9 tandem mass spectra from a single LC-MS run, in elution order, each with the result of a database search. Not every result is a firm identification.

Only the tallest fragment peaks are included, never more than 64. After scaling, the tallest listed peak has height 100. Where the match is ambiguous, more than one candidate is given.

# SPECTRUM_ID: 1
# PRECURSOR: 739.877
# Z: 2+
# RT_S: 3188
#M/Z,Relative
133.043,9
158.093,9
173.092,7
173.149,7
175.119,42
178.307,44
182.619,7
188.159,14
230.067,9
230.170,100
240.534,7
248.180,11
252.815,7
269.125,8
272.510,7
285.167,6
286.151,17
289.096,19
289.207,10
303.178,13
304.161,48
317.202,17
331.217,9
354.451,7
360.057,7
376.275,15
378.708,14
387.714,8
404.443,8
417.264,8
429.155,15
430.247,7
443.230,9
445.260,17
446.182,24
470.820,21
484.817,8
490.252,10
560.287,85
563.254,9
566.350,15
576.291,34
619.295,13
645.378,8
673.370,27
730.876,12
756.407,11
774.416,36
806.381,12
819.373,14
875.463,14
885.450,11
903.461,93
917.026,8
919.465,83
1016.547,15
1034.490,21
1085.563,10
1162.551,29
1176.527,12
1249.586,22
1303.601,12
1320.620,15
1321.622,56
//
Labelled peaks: 175.119 (y1 +R), 303.178 (y2 +Q), 576.291 (y4 +IC(cam)), 806.381 (y6 +TE), 919.465 (y7 +L), 1034.490 (y8 +D), 1162.551 (y10 +GA), 317.202 (b1 +(tmt)-S), 445.260 (b3 +GA), 560.287 (b4 +D), 673.370 (b5 +L), 774.416 (b6 +T), 903.461 (b7 +E), 1016.547 (b8 +I), 158.093 (y1-NH3), 285.167 (y2-H2O), 286.151 (y2-NH3), 446.182 (y3-NH3), 756.407 (b6-H2O), 885.450 (b7-H2O), 289.207 (a1), 417.264 (a3), 645.378 (a5), 875.463 (a7), 730.876 (parent-H2O(2+)), 289.096 (internal C(cam)Q), 133.043 (Imm-C(cam)), 230.170 (tag ion)
Candidates, best first:
- (tmt)-SGADLTEIC(cam)QR: 99%
Formula: C57[13C]4H104N17[15N]O22S; Monoisotopic mass: 1477.7398 Da; Bond coverage: 9 of 10

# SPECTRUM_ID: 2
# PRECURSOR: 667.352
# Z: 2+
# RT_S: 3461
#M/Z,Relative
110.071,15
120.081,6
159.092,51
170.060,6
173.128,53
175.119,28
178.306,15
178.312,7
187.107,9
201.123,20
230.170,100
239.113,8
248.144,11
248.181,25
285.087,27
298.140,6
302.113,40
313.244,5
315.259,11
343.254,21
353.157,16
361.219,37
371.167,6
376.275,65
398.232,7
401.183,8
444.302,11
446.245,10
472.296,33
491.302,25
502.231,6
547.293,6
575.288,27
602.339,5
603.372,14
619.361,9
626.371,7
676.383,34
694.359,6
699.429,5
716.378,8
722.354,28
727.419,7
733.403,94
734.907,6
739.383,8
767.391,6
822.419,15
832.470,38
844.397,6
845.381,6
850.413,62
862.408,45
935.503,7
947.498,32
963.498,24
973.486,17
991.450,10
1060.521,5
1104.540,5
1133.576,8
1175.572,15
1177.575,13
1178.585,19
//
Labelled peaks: 175.119 (y1 +R), 361.219 (y3 +SV), 862.408 (y8), 991.450 (y9 +E), 343.254 (b1 +(tmt)-L), 472.296 (b2 +E), 626.371 (b4 +PG), 727.419 (b5 +T), 973.486 (b7 +MD), 1060.521 (b8 +S), 844.397 (y8-H2O), 845.381 (y8-NH3), 315.259 (a1), 444.302 (a2), 230.170 (tag ion)
Candidates, best first:
- (tmt)-LEPGTMDSVR: 99%
Formula: C53[13C]4H97N14[15N]O19S; Monoisotopic mass: 1332.6910 Da; Bond coverage: 7 of 9

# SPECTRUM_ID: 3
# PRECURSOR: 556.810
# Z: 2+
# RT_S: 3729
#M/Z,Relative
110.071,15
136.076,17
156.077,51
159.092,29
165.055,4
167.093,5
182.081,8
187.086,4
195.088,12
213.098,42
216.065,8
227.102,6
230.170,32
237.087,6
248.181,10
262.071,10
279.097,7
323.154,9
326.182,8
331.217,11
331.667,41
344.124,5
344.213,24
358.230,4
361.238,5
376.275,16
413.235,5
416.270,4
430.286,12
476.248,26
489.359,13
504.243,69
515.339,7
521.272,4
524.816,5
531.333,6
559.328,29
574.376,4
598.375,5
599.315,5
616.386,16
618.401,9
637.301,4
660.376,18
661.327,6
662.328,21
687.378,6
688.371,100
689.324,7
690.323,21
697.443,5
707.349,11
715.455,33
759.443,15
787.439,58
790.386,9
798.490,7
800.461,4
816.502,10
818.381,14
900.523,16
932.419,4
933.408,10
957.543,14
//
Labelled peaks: 156.077 (y1 +H), 213.098 (y2 +G), 326.182 (y3 +L), 331.217 (b1 +(tmt)-T), 430.286 (b2 +V), 559.328 (b3 +E), 688.371 (b4 +E), 787.439 (b5 +V), 900.523 (b6 +L), 957.543 (b7 +G), 195.088 (y2-H2O), 531.333 (a3), 660.376 (a4), 759.443 (a5), 110.071 (Imm-H), 230.170 (tag ion)
Candidates, best first:
- (tmt)-TVEEVLGH: 99%
Formula: C46[13C]4H82N11[15N]O16; Monoisotopic mass: 1111.6076 Da; Bond coverage: 7 of 7

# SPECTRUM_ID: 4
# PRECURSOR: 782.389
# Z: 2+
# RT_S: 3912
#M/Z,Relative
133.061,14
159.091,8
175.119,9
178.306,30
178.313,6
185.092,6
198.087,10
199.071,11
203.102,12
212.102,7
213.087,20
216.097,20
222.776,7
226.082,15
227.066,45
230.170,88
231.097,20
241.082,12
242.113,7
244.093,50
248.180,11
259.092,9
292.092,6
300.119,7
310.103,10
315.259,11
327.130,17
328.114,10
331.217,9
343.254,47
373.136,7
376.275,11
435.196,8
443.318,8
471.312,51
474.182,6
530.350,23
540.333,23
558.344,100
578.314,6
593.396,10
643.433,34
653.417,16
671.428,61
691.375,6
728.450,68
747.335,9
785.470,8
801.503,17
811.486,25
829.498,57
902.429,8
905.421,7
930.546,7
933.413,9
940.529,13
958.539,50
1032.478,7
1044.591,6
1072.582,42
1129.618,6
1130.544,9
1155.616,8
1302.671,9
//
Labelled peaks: 133.061 (y1 +N), 343.254 (b1 +(tmt)-L), 471.312 (b2 +Q), 558.344 (b3 +S), 671.428 (b4 +I), 728.450 (b5 +G), 829.498 (b6 +T), 958.539 (b7 +E), 1072.582 (b8 +N), 1302.671 (b10 +TE), 244.093 (y2-H2O), 373.136 (y3-H2O), 474.182 (y4-H2O), 540.333 (b3-H2O), 653.417 (b4-H2O), 811.486 (b6-H2O), 940.529 (b7-H2O), 1155.616 (b9-H2O), 315.259 (a1), 443.318 (a2), 530.350 (a3), 643.433 (a4), 801.503 (a6), 930.546 (a7), 1044.591 (a8), 198.087 (internal QS-H2O), 203.102 (internal TE-CO), 213.087 (internal TE-H2O), 216.097 (internal QS), 231.097 (internal TE), 241.082 (internal EE-H2O), 259.092 (internal EE), 230.170 (tag ion)
Candidates, best first:
- (tmt)-LQSIGTENTEEN: 99%
Formula: C61[13C]4H107N16[15N]O27; Monoisotopic mass: 1562.7627 Da; Bond coverage: 10 of 11

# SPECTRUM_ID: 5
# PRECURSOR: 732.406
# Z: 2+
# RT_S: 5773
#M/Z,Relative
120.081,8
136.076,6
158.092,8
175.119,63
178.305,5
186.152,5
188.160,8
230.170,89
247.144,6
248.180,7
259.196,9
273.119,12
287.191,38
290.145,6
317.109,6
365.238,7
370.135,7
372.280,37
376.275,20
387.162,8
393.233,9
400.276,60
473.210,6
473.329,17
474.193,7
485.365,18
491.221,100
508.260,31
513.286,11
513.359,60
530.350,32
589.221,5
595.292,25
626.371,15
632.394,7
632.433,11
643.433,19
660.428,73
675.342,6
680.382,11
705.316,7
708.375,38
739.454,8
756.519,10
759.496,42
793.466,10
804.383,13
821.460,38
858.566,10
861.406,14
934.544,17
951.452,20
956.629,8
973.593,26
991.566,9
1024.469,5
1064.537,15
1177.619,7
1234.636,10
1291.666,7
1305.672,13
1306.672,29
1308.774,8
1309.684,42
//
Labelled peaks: 175.119 (y1 +R), 290.145 (y2 +D), 491.221 (y4 +SN), 705.316 (y6 +VD), 804.383 (y7 +V), 951.452 (y8 +F), 1064.537 (y9 +I), 1177.619 (y10 +L), 287.191 (b1 +(tmt)-G), 400.276 (b2 +L), 513.359 (b3 +I), 660.428 (b4 +F), 759.496 (b5 +V), 858.566 (b6 +V), 973.593 (b7 +D), 158.092 (y1-NH3), 273.119 (y2-NH3), 387.162 (y3-NH3), 473.210 (y4-H2O), 474.193 (y4-NH3), 589.221 (y5-NH3), 259.196 (a1), 372.280 (a2), 485.365 (a3), 632.433 (a4), 247.144 (internal FV), 317.109 (internal DSN), 120.081 (Imm-F), 230.170 (tag ion)
Candidates, best first:
- (tmt)-GLIFVVDSNDR: 99%
Formula: C62[13C]4H107N16[15N]O20; Monoisotopic mass: 1462.7983 Da; Bond coverage: 9 of 10

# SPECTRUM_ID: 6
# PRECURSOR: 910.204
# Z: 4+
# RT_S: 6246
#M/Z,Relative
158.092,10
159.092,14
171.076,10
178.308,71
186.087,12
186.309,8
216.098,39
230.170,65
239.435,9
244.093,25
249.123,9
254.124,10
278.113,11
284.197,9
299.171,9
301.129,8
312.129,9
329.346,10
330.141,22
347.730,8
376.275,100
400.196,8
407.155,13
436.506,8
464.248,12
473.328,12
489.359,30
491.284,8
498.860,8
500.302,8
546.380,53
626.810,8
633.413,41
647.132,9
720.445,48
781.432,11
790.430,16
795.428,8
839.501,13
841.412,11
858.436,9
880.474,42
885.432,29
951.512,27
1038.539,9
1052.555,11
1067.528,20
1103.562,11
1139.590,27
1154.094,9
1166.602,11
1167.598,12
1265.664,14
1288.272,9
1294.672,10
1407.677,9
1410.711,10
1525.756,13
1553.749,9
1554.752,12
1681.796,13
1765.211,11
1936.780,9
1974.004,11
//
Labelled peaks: 376.275 (y1 +K(tmt)), 489.359 (y2 +L), 546.380 (y3 +G), 633.413 (y4 +S), 720.445 (y5 +S), 880.474 (y6 +C(cam)), 951.512 (y7 +A), 1052.555 (y8 +T), 1139.590 (y9 +S), 1103.562 (y27(3+)), 216.098 (b2 +TN), 330.141 (b3 +N), 885.432 (b7), 1553.749 (b13), 1681.796 (b14 +Q), 841.412 (b14(2+)), 312.129 (b3-H2O), 1407.677 (b12-NH3), 1525.756 (a13), 158.092 (internal NA-CO), 186.087 (internal NA), 244.093 (internal NE), 278.113 (internal YN), 299.171 (internal INA), 301.129 (internal NW), 400.196 (internal NWV), 407.155 (internal YNE), 159.092 (Imm-W), 230.170 (tag ion), 1554.752 (b13+i)
Candidates, best first:
- TNNWVNRPPTLMEQYNEINAISTAC(cam)SSGLK(tmt): 90%
Formula: C153[13C]4H250N43[15N]O51S2; Monoisotopic mass: 3636.7868 Da; Bond coverage: 14 of 29

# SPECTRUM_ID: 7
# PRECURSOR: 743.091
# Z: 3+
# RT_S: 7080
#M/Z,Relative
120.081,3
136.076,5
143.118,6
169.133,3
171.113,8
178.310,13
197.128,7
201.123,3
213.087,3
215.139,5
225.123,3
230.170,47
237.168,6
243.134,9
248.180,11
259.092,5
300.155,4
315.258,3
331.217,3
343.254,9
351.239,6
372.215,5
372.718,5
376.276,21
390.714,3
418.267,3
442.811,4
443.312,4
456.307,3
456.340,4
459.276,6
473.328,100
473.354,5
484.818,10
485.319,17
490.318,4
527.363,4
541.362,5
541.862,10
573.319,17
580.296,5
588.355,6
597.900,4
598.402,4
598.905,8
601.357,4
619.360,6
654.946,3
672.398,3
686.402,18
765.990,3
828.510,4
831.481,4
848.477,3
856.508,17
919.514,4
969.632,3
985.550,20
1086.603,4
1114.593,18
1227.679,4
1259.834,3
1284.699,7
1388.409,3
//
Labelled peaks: 376.276 (y1 +K(tmt)), 473.328 (y2 +P), 237.168 (y2(2+)), 588.355 (y3 +D), 331.217 (b1 +(tmt)-T), 459.276 (b2 +Q), 573.319 (b3 +N), 686.402 (b4 +L), 856.508 (b6 +GL), 985.550 (b7 +E), 1114.593 (b8 +E), 1227.679 (b9 +L), 1284.699 (b10 +G), 828.510 (a6), 1086.603 (a8), 143.118 (internal LG-CO), 171.113 (internal LG), 213.087 (internal DP), 215.139 (internal LE-CO), 225.123 (internal LE-H2O), 243.134 (internal LE), 259.092 (internal EE), 300.155 (internal GLE), 230.170 (tag ion)
Candidates, best first:
- (tmt)-TQNLGLEELGIELDPK(tmt): 99%
Formula: C93[13C]8H169N21[15N]2O32; Monoisotopic mass: 2226.2513 Da; Bond coverage: 12 of 15

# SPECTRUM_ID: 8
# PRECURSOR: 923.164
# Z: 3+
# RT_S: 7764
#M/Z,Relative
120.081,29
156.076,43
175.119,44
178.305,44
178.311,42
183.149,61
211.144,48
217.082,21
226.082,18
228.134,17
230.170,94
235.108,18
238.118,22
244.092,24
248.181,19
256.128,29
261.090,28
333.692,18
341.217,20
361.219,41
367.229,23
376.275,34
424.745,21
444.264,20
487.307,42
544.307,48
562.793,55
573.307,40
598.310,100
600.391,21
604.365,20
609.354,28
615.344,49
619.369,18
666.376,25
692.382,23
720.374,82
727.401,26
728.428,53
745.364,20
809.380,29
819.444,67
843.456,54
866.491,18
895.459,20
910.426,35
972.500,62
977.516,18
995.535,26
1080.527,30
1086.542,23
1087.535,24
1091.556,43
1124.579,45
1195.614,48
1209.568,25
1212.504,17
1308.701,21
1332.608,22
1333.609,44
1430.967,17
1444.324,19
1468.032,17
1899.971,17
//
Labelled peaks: 604.365 (y5), 367.229 (b1 +(tmt)-H), 609.354 (b3 +LE), 666.376 (b4 +G), 333.692 (b4(2+)), 866.491 (b6 +LS), 995.535 (b7 +E), 1124.579 (b8 +E), 562.793 (b8(2+)), 1195.614 (b9 +A), 598.310 (b9(2+)), 1308.701 (b10 +I), 720.374 (b11(2+) +M), 424.745 (b6-H2O(2+)), 977.516 (b7-H2O), 238.118 (internal PTG-H2O), 256.128 (internal PTG), 341.217 (internal LNL), 230.170 (tag ion)
Candidates, best first:
- (tmt)-HLEGLSEEAIMELNLPTGIPIVY: 90%
Formula: C123[13C]4H204N27[15N]O38S; Monoisotopic mass: 2766.4717 Da; Bond coverage: 10 of 22

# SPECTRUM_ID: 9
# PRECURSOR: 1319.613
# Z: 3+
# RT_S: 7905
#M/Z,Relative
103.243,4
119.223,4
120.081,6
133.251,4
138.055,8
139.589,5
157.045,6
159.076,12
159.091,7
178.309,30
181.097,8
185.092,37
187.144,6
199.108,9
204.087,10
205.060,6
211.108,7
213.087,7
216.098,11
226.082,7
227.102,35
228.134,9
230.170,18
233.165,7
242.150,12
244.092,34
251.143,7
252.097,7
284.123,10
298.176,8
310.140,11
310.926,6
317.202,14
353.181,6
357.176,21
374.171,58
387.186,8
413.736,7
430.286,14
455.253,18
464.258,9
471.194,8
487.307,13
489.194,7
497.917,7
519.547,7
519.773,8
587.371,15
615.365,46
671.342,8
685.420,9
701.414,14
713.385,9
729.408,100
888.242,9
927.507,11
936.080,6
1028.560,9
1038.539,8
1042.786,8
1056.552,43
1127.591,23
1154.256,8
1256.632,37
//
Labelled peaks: 317.202 (b1 +(tmt)-S), 430.286 (b2 +L), 487.307 (b3 +G), 615.365 (b4 +Q), 729.408 (b5 +N), 927.507 (b7 +PT), 1056.552 (b8 +E), 1127.591 (b9 +A), 1256.632 (b10 +E), 1038.539 (b8-H2O), 587.371 (a4), 701.414 (a5), 1028.560 (a8), 244.092 (internal ADG), 357.176 (internal LQD), 374.171 (internal FPE), 387.186 (internal GTID), 489.194 (internal DFPE), 120.081 (Imm-F), 230.170 (tag ion)
Candidates, best first:
- (tmt)-SLGQNPTEAELQDM(ox)INEVDADGNGTIDFPEFLTM: 50%
- (tmt)-SLGQNPTEAELQDMINEVDADGNGTIDFP(ox)EFLTM: 35%
Same sequence; the site is what is uncertain.

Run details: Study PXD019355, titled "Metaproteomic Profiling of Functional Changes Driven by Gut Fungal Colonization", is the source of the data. The origin of the sample is Mus musculus. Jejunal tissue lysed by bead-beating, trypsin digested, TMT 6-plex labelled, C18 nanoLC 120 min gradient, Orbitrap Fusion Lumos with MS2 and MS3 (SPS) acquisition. Conditions of this sample: material: jejunal tissue. The digestion used trypsin. Instrument used: Orbitrap Fusion Lumos. Fragmentation used: HCD.